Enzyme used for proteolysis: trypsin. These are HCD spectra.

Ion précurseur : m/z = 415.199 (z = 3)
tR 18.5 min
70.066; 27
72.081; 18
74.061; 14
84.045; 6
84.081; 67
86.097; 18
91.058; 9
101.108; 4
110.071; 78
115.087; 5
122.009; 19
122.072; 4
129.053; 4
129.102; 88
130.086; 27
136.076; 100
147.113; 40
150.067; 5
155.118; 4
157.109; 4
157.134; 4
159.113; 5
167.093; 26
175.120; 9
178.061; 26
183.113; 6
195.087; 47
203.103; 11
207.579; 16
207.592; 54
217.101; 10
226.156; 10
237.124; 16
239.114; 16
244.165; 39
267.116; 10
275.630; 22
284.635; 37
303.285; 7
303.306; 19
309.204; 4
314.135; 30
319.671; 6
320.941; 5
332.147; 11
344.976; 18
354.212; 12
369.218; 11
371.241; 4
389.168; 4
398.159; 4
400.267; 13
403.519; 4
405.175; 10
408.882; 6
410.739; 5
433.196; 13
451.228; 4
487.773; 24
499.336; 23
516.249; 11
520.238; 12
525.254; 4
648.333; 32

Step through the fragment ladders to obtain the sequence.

The precursor's neutral mass is 1242.575 Da, given m/z 415.199 and charge 3+.

y ladder, read from the C-terminal end, beginning with water plus a proton (19.018):
y1 147.113: +128.095 = K
y2 244.165: +97.052 = P
y3 400.267: +156.102 = R
y4 499.336: +99.069 = V
y5 648.333: +148.997 = C(+45.99)
Subtract the last y ion from the whole peptide (MH+): 595.25 = unidentified residues

The b ladder begins at 1.007 (a proton) and is read from the N-terminus:
b2 195.087: +194.080 = a gap that could be G + H
b3 332.147: +137.060 = H
b4 433.196: +101.049 = T

From b 433.196, y 648.333 and the neutral mass: 163.06 = Y

The steps fix [194.080]HTYC[Methylthio]VRPK, where a mass stands for residues that they leave open.

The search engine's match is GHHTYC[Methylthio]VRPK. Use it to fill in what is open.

Gap 194.080 -> GH (194.080)
Total: 1242.575 Da calculated, 1242.575 Da from the precursor.

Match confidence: 0.99
Identified fragments:
ion	m/z
imm P	70.07
imm V	72.08
y1^2	74.06
imm K-NH3	84.08
imm K	101.11
imm H	110.07
y1-H2O	129.10
y1-NH3	130.09
imm Y	136.08
y1	147.11
a2	167.09
b2	195.09
b4^2	217.10
y2-H2O	226.16
HT internal	239.11
y2	244.17
b3-H2O	314.14
b3	332.15
y3	400.27
C[Methylthio]VR internal	405.18
b4	433.20
y4	499.34
y8-H2O^2	516.25
y8^2	525.25
y5	648.33